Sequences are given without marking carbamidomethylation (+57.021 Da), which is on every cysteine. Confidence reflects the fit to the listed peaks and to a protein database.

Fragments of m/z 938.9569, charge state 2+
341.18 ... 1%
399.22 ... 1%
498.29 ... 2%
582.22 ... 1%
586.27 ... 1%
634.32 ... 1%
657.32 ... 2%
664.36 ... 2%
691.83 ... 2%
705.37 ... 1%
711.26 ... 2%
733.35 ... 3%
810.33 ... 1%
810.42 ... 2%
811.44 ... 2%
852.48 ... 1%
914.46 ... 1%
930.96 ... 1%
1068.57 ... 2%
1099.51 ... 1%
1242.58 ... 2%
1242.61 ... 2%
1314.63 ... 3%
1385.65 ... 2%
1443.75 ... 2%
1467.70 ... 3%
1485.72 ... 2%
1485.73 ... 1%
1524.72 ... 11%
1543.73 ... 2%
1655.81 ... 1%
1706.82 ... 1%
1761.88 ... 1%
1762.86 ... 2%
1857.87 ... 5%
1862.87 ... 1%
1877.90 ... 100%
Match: NGDFFEVEKFPTATFK
Probability: 0.90
Monoisotopic mass: 1875.9043 Da; Precursor mass error: -2.7 ppm; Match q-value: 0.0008; Order not fixed by the main ion series: G2-F4, F5-V7, E8-K9, P11-K16
Annotated peaks:
m/z 811.44: y(7)
m/z 664.36: y(6)
m/z 1762.86: y(15)
m/z 1443.75: y(12)
m/z 1068.57: y(9)

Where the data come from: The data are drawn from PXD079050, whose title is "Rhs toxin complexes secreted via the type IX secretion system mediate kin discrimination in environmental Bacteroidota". Derived from Chryseobacterium nematophagum. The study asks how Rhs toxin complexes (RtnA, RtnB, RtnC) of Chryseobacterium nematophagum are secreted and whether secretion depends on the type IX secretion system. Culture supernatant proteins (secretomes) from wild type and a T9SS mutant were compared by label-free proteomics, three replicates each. Sample details: material: culture supernatant (secreted proteins); time: overnight culture; extract: TCA precipitation. For digestion, trypsin was used. Instrument of acquisition: timsTOF HT.